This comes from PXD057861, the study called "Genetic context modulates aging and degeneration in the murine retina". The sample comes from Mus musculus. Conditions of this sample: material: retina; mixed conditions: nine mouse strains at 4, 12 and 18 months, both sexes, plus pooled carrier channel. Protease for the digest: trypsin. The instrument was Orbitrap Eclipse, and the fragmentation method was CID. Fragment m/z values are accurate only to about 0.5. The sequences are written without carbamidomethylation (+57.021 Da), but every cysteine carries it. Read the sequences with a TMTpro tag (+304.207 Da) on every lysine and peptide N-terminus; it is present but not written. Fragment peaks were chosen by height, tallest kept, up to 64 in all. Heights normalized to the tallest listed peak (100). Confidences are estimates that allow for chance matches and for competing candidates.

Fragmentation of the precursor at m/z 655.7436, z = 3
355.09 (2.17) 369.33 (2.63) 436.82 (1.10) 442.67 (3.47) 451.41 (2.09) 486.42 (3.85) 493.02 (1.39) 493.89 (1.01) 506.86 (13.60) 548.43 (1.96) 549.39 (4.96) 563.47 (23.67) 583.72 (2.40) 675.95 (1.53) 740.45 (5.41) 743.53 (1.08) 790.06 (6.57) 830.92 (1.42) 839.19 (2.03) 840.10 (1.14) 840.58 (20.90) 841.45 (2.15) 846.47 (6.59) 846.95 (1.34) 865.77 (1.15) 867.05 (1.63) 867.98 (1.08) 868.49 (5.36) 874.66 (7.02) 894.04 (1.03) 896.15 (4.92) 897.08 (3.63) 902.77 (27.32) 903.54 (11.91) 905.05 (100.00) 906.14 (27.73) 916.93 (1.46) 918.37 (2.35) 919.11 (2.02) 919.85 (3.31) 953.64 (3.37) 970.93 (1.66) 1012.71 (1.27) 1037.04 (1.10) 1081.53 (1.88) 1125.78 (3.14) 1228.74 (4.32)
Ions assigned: 486.42 [y4], 506.86 [b3++], 563.47 [b4++], 740.45 [b7++], 743.53 [y6], 790.06 [b8++], 840.58 [y7], 841.45 [y7 M+1], 846.47 [b9++], 896.15 [b10++], 953.64 [y8], 1012.71 [b3], 1125.78 [b4], 1228.74 [y10]
Hits: {"KFQIPQEVLVR": "99%"}
PTMs: only the fixed ones
Theoretical neutral mass: 1964.2068 Da
Bonds covered: 8 of 10
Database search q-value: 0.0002
From protein: Rod cGMP-specific 3',5'-cyclic phosphodiesterase subunit beta (Pde6b, P23440)
Protein's organism: Mus musculus
Observed mass: 1964.209 Da
Residues the ladder does not order: F2-Q3, Q6-E7